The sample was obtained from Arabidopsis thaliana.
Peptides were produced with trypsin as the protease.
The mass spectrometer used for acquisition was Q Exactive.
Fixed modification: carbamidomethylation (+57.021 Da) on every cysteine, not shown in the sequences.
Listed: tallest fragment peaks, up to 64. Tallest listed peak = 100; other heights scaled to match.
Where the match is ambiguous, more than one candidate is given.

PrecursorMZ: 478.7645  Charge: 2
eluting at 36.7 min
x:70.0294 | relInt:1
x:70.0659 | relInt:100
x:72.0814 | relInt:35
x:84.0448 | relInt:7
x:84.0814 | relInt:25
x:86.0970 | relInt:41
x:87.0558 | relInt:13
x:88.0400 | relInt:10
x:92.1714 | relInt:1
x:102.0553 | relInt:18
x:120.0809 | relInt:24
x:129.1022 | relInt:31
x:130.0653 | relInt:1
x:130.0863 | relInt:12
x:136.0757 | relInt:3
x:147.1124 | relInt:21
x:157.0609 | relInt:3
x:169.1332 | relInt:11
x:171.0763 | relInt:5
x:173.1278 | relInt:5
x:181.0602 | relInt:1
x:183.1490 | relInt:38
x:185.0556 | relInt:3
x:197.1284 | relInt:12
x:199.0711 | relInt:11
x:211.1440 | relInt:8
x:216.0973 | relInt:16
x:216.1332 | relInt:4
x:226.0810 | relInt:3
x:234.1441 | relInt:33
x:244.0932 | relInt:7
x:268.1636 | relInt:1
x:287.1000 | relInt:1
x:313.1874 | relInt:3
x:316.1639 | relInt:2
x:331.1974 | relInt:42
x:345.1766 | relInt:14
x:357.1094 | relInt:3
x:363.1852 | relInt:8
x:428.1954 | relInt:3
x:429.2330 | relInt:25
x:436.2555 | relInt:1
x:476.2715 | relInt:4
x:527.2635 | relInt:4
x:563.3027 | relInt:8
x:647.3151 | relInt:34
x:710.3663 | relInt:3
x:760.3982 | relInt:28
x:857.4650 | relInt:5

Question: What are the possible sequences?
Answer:
1. VPLGCVPSK, near certain, 99%

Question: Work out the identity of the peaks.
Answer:
* 70.0659 = immonium P
* 72.0814 = immonium V
* 84.0814 = immonium K-NH3
* 86.0970 = immonium L/I
* 129.1022 = y1-H2O
* 130.0863 = y1-NH3
* 147.1124 = y1
* 169.1332 = a2
* 183.1490 = int. PL-CO
* 197.1284 = b2
* 211.1440 = int. PL
* 216.1332 = y2-H2O
* 234.1441 = y2
* 268.1636 = int. PLG
* 313.1874 = y3-H2O
* 331.1974 = y3
* 428.1954 = int. PLGC
* 429.2330 = y8(2+)
* 527.2635 = b5
* 647.3151 = y6
* 760.3982 = y7

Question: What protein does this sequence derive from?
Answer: Uncharacterized protein (C24_LOCUS13025, A0A5S9XD64), residues 778 to 786; number of other genes with the same peptide: 3.

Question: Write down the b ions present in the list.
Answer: b2 and b5.

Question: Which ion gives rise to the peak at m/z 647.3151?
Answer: m/z: 647.3151 | Ion: y6 | Description: the last 6 residues (GCVPSK), charge 1+

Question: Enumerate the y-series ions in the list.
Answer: y1, y2, y3, y6, y7 and y8.